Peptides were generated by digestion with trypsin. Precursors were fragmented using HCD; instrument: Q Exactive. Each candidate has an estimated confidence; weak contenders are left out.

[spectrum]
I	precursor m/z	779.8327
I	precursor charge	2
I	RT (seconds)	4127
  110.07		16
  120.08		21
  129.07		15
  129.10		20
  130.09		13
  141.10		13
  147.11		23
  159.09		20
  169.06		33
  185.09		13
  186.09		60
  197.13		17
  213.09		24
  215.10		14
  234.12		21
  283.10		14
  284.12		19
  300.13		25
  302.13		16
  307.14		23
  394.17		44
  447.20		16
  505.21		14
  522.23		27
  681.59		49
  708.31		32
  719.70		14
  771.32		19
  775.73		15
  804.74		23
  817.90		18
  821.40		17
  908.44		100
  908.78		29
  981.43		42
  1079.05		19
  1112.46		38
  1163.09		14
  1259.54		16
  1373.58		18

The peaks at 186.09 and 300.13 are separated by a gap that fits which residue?
The interval measures 114.04 and matches asparagine (N), residue mass 114.04.

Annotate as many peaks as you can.
immonium F (120.08), y1-H2O (129.10), y1-NH3 (130.09), y1 (147.11), immonium W (159.09), b2-NH3 (169.06), b2 (186.09), b3-NH3 (283.10), b3 (300.13), y2 (307.14), y3 (394.17), b4 (447.20), y4-NH3 (505.21), y4 (522.23), y5 (708.31), precursor-NH3 2+ (771.32), y6 (821.40), y7 (981.43), y8 (1112.46), y9 (1259.54), y10 (1373.58)

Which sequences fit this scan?
GQNFMC[Carbamidomethyl]LWQSC[Carbamidomethyl]K
Confidence in the match: very strong, 99%